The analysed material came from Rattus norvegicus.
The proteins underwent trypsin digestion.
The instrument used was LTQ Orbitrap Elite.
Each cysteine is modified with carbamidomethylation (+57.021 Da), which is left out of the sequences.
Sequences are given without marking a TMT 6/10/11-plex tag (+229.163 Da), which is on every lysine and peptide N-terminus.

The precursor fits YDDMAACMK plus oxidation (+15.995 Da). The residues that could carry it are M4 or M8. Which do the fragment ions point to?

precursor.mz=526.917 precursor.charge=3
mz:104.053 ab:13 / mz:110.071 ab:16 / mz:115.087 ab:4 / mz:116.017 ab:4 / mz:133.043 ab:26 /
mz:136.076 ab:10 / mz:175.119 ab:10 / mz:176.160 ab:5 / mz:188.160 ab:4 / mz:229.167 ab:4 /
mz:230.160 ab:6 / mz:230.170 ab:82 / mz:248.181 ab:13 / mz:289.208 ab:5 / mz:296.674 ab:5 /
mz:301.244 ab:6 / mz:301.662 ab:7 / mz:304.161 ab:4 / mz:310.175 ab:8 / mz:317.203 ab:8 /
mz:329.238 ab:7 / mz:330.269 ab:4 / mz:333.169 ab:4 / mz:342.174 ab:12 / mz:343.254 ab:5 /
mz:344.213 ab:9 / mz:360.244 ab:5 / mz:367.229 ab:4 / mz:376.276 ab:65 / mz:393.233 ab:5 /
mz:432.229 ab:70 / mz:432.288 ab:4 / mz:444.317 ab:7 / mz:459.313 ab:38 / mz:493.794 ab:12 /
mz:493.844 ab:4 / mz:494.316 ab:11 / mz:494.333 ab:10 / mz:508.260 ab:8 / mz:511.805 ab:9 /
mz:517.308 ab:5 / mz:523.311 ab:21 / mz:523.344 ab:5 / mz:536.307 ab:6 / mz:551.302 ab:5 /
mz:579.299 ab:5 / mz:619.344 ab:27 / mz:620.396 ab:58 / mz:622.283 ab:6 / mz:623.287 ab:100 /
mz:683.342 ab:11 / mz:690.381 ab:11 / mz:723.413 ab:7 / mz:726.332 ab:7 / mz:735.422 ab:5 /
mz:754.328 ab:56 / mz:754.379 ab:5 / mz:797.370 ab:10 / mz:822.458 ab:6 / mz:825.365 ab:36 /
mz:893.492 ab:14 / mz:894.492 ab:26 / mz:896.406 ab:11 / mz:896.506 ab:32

y2 at 523.311, b4 at 754.328 and b5 at 825.365 will fit M8 but will not fit M4. M8 bears the modification, and the peptide is YDDMAACM[Oxidation]K.

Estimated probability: 99%
Ions assigned: 376.276: y1, 523.311: y2, 683.342: y3, 342.174: y3++, 754.379: y4, 393.233: b1, 508.260: b2, 623.287: b3, 754.328: b4, 825.365: b5, 896.406: b6, 459.313: y2-CH4SO, 619.344: y3-CH4SO, 310.175: y3-CH4SO++, 690.381: y4-CH4SO, 726.332: a4, 797.370: a5, 104.053: immonium M, 133.043: immonium C(cam), 136.076: immonium Y, 230.170: cleaved tag